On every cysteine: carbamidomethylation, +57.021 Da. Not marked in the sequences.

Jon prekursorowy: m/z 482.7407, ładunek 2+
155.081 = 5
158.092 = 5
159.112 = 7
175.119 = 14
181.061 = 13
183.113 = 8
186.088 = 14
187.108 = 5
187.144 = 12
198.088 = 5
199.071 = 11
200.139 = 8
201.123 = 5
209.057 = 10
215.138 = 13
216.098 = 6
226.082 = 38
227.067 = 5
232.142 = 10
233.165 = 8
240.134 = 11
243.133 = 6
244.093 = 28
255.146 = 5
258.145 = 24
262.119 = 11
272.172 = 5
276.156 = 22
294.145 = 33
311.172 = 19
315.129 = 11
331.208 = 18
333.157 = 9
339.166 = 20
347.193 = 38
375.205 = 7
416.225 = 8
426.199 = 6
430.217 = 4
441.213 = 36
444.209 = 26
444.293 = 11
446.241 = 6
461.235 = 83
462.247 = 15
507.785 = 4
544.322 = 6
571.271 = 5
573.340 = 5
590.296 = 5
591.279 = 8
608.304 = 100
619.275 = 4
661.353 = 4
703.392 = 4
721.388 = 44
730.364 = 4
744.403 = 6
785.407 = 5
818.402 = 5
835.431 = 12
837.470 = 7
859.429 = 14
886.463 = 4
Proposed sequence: ENLFNAEK, confident
Modified residues: none; Bond coverage: 6 of 7; Protein match: Uncharacterized protein (aq_809, O66992); Peptide ends: one end was not made by the enzyme
Fragment ions: 276.156 is y_2; 347.193 is y_3; 461.235 is y_4; 608.304 is y_5; 721.388 is y_6; 835.431 is y_7; 244.093 is b_2; 258.145 is y_2-H2O; 444.209 is y_4-NH3; 590.296 is y_5-H2O; 591.279 is y_5-NH3; 818.402 is y_7-NH3; 226.082 is b_2-H2O; 227.067 is b_2-NH3; 339.166 is b_3-H2O; 216.098 is a_2; 158.092 is NA-CO internal; 186.088 is NA internal; 262.119 is FN internal; 315.129 is NAE internal; 333.157 is FNA internal; 375.205 is NLF internal; 446.241 is LFNA internal

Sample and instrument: The origin of the sample is Aquifex aeolicus. Sample conditions: strain: VF5; material: cells; medium: SME mineral medium with thiosulfate under H2/CO2; time: late exponential phase; extract: total protein extract (5% SDS), S-Trap digestion. The protease here was trypsin. Spectra were acquired by HCD fragmentation; the instrument was Q Exactive.